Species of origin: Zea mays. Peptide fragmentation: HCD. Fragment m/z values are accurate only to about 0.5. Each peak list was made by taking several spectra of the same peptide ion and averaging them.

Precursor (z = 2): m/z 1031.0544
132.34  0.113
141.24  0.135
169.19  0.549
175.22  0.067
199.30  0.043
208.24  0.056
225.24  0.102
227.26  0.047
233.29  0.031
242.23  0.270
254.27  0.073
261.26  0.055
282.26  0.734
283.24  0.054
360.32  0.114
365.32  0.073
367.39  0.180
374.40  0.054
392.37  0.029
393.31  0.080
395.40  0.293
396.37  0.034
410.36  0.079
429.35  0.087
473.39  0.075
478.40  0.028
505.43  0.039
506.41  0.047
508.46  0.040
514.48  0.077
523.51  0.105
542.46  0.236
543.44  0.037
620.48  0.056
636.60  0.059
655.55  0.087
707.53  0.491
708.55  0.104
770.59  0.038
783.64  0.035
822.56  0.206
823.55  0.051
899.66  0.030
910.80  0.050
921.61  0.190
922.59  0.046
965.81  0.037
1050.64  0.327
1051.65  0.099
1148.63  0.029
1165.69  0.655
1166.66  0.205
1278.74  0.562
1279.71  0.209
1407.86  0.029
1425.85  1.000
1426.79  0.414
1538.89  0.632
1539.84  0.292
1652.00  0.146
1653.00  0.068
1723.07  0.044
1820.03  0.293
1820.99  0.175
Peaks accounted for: 175.22 [y1], 225.24 [b2-17], 242.23 [b2], 360.32 [y3], 392.37 [b4-18], 393.31 [b4-17], 410.36 [b4], 473.39 [y4], 505.43 [b5-18], 506.41 [b5-17], 523.51 [b5], 620.48 [y5], 636.60 [b6], 707.53 [y6], 708.55 [y6 isotope], 783.64 [b7], 822.56 [y7], 823.55 [y7 isotope], 910.80 [y16^2+], 921.61 [y8], 922.59 [y8 isotope], 965.81 [y17-18^2+], 1050.64 [y9], 1051.65 [y9 isotope], 1148.63 [y10-17], 1165.69 [y10], 1166.66 [y10 isotope], 1278.74 [y11], 1279.71 [y11 isotope], 1407.86 [y12-18], 1425.85 [y12], 1426.79 [y12 isotope], 1538.89 [y13], 1539.84 [y13 isotope], 1652.00 [y14], 1653.00 [y14 isotope], 1723.07 [y15], 1820.03 [y16], 1820.99 [y16 isotope]
Plausible peptides:
  LQPAIIFIDEVDSFLGQR (secure)
Calculated monoisotopic mass: 2060.0942 Da; Matched intensity: 70%; Order not shown by the fragments: L1-Q2, G16-Q17